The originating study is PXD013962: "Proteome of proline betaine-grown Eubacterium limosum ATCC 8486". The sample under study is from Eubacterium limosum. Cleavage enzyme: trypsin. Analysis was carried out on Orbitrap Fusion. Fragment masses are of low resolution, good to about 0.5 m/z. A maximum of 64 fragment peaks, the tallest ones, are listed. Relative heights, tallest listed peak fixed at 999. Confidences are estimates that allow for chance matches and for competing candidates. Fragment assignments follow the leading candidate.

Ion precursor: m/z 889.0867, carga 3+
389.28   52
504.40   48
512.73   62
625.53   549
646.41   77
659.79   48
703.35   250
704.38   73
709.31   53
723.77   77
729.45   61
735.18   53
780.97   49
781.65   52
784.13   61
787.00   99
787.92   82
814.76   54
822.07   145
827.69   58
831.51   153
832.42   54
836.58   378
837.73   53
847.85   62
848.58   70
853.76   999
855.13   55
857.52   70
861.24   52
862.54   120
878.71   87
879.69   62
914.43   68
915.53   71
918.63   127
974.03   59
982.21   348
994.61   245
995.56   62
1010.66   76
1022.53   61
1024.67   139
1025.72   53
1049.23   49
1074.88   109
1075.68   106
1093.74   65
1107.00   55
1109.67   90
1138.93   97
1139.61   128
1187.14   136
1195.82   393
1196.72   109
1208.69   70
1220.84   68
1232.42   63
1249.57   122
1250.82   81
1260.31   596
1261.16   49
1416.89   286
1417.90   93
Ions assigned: y3 = 389.28, y5 = 646.41, y6 = 703.35, y7 = 831.51, y8 = 994.61, y9 = 1093.74, y10 = 1208.69, y12++ = 735.18, b13++ = 729.45, b14++ = 787.00, b15++ = 836.58, b17++ = 982.21, b18++ = 1010.66, b19++ = 1074.88, b20++ = 1138.93, b21++ = 1195.82, b22++ = 1260.31, y6 M+1 = 704.38, y7 M+1 = 832.42, y8 M+1 = 995.56
Top candidate: AHDTGIMENVELFDVYQGEQIEK - 99%
Molecular formula: C116H177N29O41S
Precursor mass error: +0.2 ppm
Share of listed intensity explained: 40%
Backbone bonds with an ion: 11 of 22
Residues whose order the peaks leave open: A1-E11, L12-F13